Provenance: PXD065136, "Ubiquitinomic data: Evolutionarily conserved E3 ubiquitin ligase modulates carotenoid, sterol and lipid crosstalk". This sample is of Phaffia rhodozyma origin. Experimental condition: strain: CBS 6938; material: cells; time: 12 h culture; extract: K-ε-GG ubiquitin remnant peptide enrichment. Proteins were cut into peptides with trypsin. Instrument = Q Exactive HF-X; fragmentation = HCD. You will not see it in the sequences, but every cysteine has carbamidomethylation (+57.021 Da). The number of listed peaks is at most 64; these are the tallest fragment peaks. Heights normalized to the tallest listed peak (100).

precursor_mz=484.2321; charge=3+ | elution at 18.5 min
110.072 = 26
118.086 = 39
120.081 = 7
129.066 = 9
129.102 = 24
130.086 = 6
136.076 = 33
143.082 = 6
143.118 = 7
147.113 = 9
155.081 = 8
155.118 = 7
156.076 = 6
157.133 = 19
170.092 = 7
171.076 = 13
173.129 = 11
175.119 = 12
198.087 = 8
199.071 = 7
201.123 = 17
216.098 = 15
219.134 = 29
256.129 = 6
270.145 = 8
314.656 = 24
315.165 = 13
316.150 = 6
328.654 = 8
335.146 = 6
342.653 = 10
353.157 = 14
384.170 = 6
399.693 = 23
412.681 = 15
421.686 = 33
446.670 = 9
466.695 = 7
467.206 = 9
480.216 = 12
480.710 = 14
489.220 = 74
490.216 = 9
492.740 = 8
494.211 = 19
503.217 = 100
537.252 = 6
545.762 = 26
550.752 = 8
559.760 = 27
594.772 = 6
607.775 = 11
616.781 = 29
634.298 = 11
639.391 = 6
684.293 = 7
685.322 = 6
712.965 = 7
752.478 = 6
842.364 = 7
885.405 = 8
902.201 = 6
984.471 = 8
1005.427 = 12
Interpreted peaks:
  118.086 y1
  219.134 y2
  216.098 b2
  353.157 b3
  490.216 b4
  684.293 b6
  342.653 b6^2
  842.364 b8
  421.686 b8^2
  1005.427 b9
  503.217 b9^2
  559.760 b10^2
  616.781 b11^2
  201.123 y2-H2O
  315.165 y3-H2O
  316.150 y3-NH3
  198.087 b2-H2O
  199.071 b2-NH3
  335.146 b3-H2O
  384.170 b7-H2O^2
  412.681 b8-H2O^2
  494.211 b9-H2O^2
  550.752 b10-H2O^2
  607.775 b11-H2O^2
  110.072 immonium H
  136.076 immonium Y
Sequence: TNHHGHTGYINTV
ID confidence: high
Modifications: none
Calculated mass: 1449.6749 Da
Mass error: -0.3 ppm
Bonds covered: 9 of 12
From protein: G protein beta subunit-like protein (A0A0F7SLI5)
Protein's organism: Phaffia rhodozyma
Precursor neutral mass: 1449.674 Da
Specificity: one end was not made by the enzyme
Stretches of unproven order: T1-N2, G5-H6, T7-G8